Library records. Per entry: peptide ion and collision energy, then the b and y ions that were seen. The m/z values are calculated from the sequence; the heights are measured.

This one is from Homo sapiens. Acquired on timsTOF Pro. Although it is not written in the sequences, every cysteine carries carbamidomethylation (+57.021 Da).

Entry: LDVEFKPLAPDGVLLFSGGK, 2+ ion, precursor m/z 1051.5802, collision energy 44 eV
328.187(74) = b3
495.256(38) = y5
604.298(35) = b5
608.340(74) = y6
732.393(69) = b6
829.445(69) = b7
992.541(65) = y10
1089.594(53) = y11
1225.646(75) = b11
1370.768(100) = y14
1498.863(60) = y15

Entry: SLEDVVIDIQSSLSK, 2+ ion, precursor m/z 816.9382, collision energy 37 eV
201.123(78) = b2
330.166(64) = b3
445.193(95) = b4
544.261(47) = b5
643.330(74) = b6
649.352(64) = y6
762.436(66) = y7
871.441(19) = b8
877.463(100) = y8
984.525(72) = b9
990.547(76) = y9
1089.615(36) = y10
1188.683(34) = y11
1199.615(64) = b11
1303.710(16) = y12
1432.753(88) = y13

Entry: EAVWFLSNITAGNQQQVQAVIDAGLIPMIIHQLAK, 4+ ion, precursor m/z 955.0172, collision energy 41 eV
300.155(96) = b3
486.235(46) = b4
582.352(23) = y10^2
633.303(100) = b5
746.387(44) = b6
822.520(21) = y7
866.513(40) = y16^2
902.032(90) = y17^2
1015.595(88) = y19^2
1050.613(94) = y9
1161.594(77) = b10
1404.840(21) = y13
1519.866(54) = y14

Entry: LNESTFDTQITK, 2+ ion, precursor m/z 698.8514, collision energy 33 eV
248.160(69) = y2
357.177(68) = b3
361.245(25) = y3
444.209(32) = b4
545.257(32) = b5
590.351(100) = y5
705.378(12) = y6
852.446(25) = y7
908.400(27) = b8
953.494(42) = y8
1040.526(41) = y9
1169.568(79) = y10
1250.590(33) = b11
1283.611(19) = y11

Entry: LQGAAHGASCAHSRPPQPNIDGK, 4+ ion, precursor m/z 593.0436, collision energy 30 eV
242.150(77) = b2
370.208(90) = b4
578.305(41) = b6
604.823(33) = y11^2
635.326(100) = b7
643.341(15) = y6
832.402(61) = y15^2
896.431(18) = y17^2
953.426(52) = b10
965.505(15) = y9

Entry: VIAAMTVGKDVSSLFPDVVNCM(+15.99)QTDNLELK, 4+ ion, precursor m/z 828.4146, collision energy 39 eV
213.160(77) = b2
543.305(66) = b11^2
586.821(95) = b12^2
686.391(80) = b7
691.308(100) = y11^2
743.412(77) = b8
1085.602(32) = b11
1172.634(39) = b12
1290.629(77) = b24^2
1381.609(45) = y11

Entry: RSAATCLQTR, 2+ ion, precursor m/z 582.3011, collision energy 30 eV
315.178(26) = b3
487.262(67) = b5
647.293(100) = b6
849.425(89) = y7
888.436(36) = b8
920.462(31) = y8
989.483(46) = b9
1007.494(67) = y9

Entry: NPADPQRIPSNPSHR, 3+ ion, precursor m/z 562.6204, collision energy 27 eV
283.140(54) = b3
390.193(80) = b7^2
397.699(45) = y7^2
398.167(59) = b4
399.210(51) = y3
496.263(41) = y4
610.306(38) = y5
644.847(100) = y11^2
702.361(64) = y12^2
737.879(44) = y13^2
779.379(56) = b7
786.406(97) = y14^2
794.390(16) = y7
892.464(41) = b8
907.474(28) = y8

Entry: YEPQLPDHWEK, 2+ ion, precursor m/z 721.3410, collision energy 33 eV
293.113(33) = b2
599.294(35) = y4
631.309(100) = b5
714.321(30) = y5
811.373(62) = y6
924.457(7) = y7
1149.569(64) = y9
1278.611(7) = y10

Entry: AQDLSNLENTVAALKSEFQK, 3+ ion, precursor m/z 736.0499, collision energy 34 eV
315.130(47) = b3
440.250(34) = y7^2
515.246(9) = b5
551.282(11) = y4
611.346(11) = y11^2
742.373(19) = b7
766.409(56) = y6
828.434(52) = b16^2
846.452(83) = y15^2
879.493(43) = y7
889.968(51) = y16^2
946.510(100) = y17^2
950.531(46) = y8
1004.023(68) = y18^2
1021.568(37) = y9
1030.518(49) = b19^2
1120.636(27) = y10
1185.575(23) = b11
1327.649(33) = b13
1335.727(12) = y12

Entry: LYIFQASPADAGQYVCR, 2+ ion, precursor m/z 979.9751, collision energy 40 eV
277.155(45) = b2
335.150(33) = y2
390.239(61) = b3
434.218(26) = y3
537.307(68) = b4
597.281(9) = y4
665.366(80) = b5
725.340(52) = y5
736.403(36) = b6
782.361(64) = y6
823.435(44) = b7
853.398(37) = y7
920.488(18) = b8
968.425(37) = y8
991.525(20) = b9
1106.552(33) = b10
1136.515(100) = y10
1177.589(19) = b11
1223.547(50) = y11
1294.584(41) = y12
1362.669(34) = b13
1422.643(36) = y13
1569.711(17) = y14

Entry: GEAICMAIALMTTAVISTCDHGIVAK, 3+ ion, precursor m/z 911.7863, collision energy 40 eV
258.108(100) = b3
317.218(42) = y3
371.193(72) = b4
624.383(11) = y6
662.264(59) = b6
733.301(34) = b7
846.385(10) = b8
852.426(88) = y16^2
899.440(10) = y8
908.968(10) = y17^2
944.487(44) = y18^2
1000.488(22) = y9
1001.029(24) = y19^2
1036.548(70) = y20^2
1087.520(47) = y10
1102.068(84) = y21^2
1182.083(35) = y22^2
1200.604(72) = y11
1238.625(75) = y23^2
1299.673(51) = y12
1370.710(26) = y13
1471.757(62) = y14
1572.805(24) = y15

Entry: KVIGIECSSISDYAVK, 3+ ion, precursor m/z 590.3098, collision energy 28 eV
317.218(35) = y3
320.705(61) = b6^2
341.255(53) = b3
398.276(63) = b4
480.282(8) = y4
485.248(26) = y9^2
511.360(10) = b5
565.263(57) = y10^2
587.810(86) = b11^2
595.309(22) = y5
640.403(25) = b6
682.341(55) = y6
795.425(100) = y7
800.433(42) = b7
882.457(39) = y8
887.466(39) = b8
969.489(57) = y9
974.498(58) = b9
1087.582(42) = b10
1129.519(22) = y10

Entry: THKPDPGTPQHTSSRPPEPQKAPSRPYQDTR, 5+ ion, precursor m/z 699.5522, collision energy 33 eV
239.114(71) = b2
276.167(84) = y2
417.709(66) = b8^2
464.262(41) = b4
530.265(89) = b10^2
560.281(43) = y9^2
579.289(61) = b5
598.794(59) = b11^2
676.341(68) = b6
772.402(84) = y13^2
779.368(76) = y6
834.410(100) = b8
1012.027(91) = y17^2